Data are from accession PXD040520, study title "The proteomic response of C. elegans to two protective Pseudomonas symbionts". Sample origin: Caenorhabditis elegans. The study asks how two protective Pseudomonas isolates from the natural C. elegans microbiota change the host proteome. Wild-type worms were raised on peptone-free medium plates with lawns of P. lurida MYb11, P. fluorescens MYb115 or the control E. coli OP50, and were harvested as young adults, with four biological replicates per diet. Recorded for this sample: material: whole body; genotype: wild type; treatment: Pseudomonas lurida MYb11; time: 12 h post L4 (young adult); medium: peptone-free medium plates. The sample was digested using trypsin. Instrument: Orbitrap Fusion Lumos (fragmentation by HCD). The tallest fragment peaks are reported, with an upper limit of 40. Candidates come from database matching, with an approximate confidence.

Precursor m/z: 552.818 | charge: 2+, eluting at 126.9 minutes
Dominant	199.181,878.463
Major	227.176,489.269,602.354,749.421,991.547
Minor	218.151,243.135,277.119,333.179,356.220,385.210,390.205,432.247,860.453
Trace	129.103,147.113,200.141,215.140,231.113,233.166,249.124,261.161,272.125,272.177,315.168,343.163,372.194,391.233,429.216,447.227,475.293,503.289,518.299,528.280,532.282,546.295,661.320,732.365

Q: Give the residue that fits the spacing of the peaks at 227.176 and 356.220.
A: The spacing comes out at 129.044. That corresponds to glutamate (E), residue mass 129.043.

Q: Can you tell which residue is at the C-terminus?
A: That is lysine (K).

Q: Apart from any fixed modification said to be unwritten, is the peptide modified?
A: No, none.

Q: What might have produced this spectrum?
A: ILEFLGVDAK
Match confidence: 99%

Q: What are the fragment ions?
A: y1 147.113, y2 218.151, y3 333.179, y4 432.247, y5 489.269, y6 602.354, y7 749.421, y8 878.463, y9 991.547, b2 227.176, b3 356.220, b4 503.289, y1-H2O 129.103, y2-H2O 200.141, y3-H2O 315.168, y8-H2O 860.453, a2 199.181, a4 475.293, int LE-CO 215.140, int FL-CO 233.166, int LE 243.135, int EF-CO 249.124, int FL 261.161, int GVD 272.125, int EF 277.119, int GVDA 343.163, int LEF-H2O 372.194, int LGVD 385.210, int LEF 390.205, int EFLG 447.227

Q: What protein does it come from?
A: Protein disulfide-isomerase 1 (pdi-1, Q17967), residues 301 to 310.